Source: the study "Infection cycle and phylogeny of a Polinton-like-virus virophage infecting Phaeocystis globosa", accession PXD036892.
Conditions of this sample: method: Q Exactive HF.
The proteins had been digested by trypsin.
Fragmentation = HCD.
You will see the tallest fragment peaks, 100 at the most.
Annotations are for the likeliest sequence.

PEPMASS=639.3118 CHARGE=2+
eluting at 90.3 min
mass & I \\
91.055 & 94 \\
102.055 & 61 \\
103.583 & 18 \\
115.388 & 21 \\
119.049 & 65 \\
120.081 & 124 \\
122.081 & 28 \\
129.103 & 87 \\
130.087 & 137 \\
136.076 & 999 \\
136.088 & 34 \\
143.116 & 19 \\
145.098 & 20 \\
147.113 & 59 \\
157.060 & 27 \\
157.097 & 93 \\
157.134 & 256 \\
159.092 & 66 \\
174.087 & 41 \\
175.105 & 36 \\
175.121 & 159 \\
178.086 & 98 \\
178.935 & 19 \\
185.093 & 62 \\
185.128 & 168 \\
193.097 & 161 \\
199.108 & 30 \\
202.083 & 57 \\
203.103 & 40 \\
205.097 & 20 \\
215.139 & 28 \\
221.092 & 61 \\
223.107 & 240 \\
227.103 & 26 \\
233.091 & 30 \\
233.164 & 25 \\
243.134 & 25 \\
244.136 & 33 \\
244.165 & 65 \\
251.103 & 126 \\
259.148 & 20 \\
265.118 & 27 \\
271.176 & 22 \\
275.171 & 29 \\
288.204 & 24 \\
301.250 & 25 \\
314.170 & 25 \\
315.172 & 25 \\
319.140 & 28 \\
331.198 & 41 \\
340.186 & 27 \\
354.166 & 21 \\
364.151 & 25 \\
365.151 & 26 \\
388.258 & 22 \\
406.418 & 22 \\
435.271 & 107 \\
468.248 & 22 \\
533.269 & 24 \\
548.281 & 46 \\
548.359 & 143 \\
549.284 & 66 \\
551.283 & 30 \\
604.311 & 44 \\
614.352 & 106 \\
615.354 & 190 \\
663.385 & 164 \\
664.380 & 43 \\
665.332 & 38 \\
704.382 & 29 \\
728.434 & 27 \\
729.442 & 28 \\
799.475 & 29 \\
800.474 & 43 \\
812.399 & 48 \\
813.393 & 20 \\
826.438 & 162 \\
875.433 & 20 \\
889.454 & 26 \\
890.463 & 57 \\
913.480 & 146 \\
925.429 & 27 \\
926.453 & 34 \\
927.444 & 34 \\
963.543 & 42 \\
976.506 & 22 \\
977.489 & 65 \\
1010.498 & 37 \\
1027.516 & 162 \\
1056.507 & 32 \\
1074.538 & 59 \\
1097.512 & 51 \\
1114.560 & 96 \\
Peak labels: 175.121 = y1, 288.204 = y2, 435.271 = y3, 548.359 = y4, 663.385 = y5, 826.438 = y6, 913.480 = y7, 1027.516 = y8, 1114.560 = y9, 251.103 = b2, 365.151 = b3, 271.176 = y2-NH3, 1010.498 = y8-NH3, 1097.512 = y9-NH3, 233.091 = b2-H2O, 223.107 = a2, 174.087 = int. SN-CO, 202.083 = int. SN, 120.081 = imm(F), 136.076 = imm(Y)
Match: YSNSYDIFIR
Confidence: 99%
PTMs: none | Chemical formula: C59H84N14O18 | Explained intensity: 45% | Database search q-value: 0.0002 | Protein: aspartate--tRNA ligase (PANT1444_LOCUS3951, A0A7S0E675) | Precursor neutral mass: 1276.609 Da